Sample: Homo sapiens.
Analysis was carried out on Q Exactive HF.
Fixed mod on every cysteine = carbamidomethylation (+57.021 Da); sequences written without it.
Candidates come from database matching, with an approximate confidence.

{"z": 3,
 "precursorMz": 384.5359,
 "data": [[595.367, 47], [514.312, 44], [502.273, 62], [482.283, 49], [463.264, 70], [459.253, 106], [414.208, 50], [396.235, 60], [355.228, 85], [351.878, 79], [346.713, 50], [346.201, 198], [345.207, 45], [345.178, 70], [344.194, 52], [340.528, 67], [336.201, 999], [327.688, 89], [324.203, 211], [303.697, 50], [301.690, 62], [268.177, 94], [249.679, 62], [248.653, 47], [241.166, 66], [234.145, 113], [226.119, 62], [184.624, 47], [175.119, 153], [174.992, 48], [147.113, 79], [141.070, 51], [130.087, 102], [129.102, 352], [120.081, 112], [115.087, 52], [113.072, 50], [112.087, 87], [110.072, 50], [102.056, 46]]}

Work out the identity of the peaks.
147.113 = y1 +K, 234.145 = y2 +S, 459.253 = y4 +PQ, 129.102 = y1-H2O, 130.087 = y1-NH3, 344.194 = y3-H2O, 345.178 = y3-NH3, 463.264 = y8-H3PO4²⁺, 268.177 = b2-NH3, 396.235 = b3-NH3, 595.367 = b5-H3PO4, 346.713 = b6-H3PO4²⁺, 351.878 = p-H3PO4³⁺, 112.087 = immonium R-NH3

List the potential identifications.
KRQLS[+79.9663]PQSK, 99%